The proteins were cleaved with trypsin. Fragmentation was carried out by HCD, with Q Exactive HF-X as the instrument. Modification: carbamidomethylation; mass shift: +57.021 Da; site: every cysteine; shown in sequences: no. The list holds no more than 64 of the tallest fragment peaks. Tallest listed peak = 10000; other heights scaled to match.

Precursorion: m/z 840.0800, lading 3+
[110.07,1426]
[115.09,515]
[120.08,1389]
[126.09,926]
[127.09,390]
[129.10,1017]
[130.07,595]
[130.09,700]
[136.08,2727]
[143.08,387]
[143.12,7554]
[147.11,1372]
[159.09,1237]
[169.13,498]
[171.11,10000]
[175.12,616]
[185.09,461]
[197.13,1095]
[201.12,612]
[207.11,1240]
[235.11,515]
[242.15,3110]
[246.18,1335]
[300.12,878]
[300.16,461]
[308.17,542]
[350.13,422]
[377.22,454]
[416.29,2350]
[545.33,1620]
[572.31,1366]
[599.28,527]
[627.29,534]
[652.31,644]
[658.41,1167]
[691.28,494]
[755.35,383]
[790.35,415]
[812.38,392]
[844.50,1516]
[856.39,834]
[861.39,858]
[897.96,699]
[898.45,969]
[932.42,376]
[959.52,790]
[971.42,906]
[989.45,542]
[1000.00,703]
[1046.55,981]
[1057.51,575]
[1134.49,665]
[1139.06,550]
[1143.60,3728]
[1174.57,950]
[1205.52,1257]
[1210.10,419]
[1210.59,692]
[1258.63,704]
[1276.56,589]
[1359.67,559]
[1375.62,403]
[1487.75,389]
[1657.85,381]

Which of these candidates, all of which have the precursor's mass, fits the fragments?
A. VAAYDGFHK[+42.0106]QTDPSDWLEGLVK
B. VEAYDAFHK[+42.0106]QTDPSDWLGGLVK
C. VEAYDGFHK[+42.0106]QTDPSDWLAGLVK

Answer: A
Series b and y, matched ions: 23 for A, 5 for B and 5 for C.

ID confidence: 0.99
Matched peaks:
110.07	H immonium
115.09	int(AA-CO)
120.08	F immonium
126.09	K(ac)-NH3 immonium
129.10	y1-H2O
130.09	y1-NH3
136.08	Y immonium
143.08	int(AA)
143.12	a2
147.11	y1
159.09	W immonium
171.11	b2
185.09	int(PS)
207.11	int(AY-CO)
235.11	int(AY)
242.15	b3
246.18	y2
300.12	int(DPS)
300.16	int(LEG)
308.17	int(HK[+42.0106])
350.13	int(AYD)
416.29	y4
545.33	y5
572.31	y10^2
599.28	int(PSDWL)
658.41	y6
844.50	y7
861.39	b8
897.96	y15^2
959.52	y8
1000.00	y17^2
1046.55	y9
1057.51	y18^2
1139.06	y19^2
1143.60	y10
1174.57	y20^2
1258.63	y11
1359.67	y12
1375.62	b12
1487.75	y13
1657.85	y14